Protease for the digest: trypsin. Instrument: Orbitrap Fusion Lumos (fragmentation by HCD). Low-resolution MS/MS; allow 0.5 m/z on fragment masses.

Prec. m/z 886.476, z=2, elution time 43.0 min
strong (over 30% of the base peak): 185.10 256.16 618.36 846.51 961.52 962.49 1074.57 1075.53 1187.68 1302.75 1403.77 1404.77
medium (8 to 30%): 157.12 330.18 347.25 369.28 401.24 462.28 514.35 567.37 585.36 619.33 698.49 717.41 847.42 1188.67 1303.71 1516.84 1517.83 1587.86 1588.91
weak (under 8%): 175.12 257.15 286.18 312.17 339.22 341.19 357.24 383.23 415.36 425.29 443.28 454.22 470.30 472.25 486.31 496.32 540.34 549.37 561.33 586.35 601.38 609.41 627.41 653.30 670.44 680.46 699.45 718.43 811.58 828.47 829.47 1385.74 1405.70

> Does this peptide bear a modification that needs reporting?
No, there is none to report.

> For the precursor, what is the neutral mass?
1770.937 Da, from (m/z − 1.00728) × 2.

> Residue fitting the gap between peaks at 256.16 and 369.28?
Gap: 113.12 | Match: leucine or isoleucine (L/I) | Residue mass: 113.08

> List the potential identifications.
{"AIALTDLIDEVGVDATR": 0.99}

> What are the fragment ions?
157.12 [y1-H2O or a2] | 175.12 [y1] | 185.10 [b2] | 256.16 [b3] | 330.18 [y3-NH3] | 347.25 [y3] | 369.28 [b4] | 462.28 [y4] | 470.30 [b5] | 472.25 [y9-H2O++] | 561.33 [y5] | 567.37 [b6-H2O] | 585.36 [b6] | 586.35 [b6 isotope] | 601.38 [y6-NH3] | 618.36 [y6] | 619.33 [y6 isotope] | 670.44 [a7] | 680.46 [b7-H2O] | 698.49 [b7] | 717.41 [y7] | 718.43 [y7 isotope] | 811.58 [b8] | 828.47 [y8-H2O] | 846.51 [y8] | 847.42 [y8 isotope] | 961.52 [y9] | 962.49 [y9 isotope] | 1074.57 [y10] | 1075.53 [y10 isotope] | 1187.68 [y11] | 1188.67 [y11 isotope] | 1302.75 [y12] | 1303.71 [y12 isotope] | 1385.74 [y13-H2O] | 1403.77 [y13] | 1404.77 [y13 isotope] | 1516.84 [y14] | 1517.83 [y14 isotope] | 1587.86 [y15] | 1588.91 [y15 isotope]

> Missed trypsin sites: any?
No missed sites.

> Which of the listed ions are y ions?
y1, y3, y4, y5, y6, y7, y8, y9, y10, y11, y12, y13, y14 and y15.

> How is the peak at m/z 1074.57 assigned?
The signal at m/z 1074.57 corresponds to y10, namely the last 10 residues (IDEVGVDATR), charge 1+.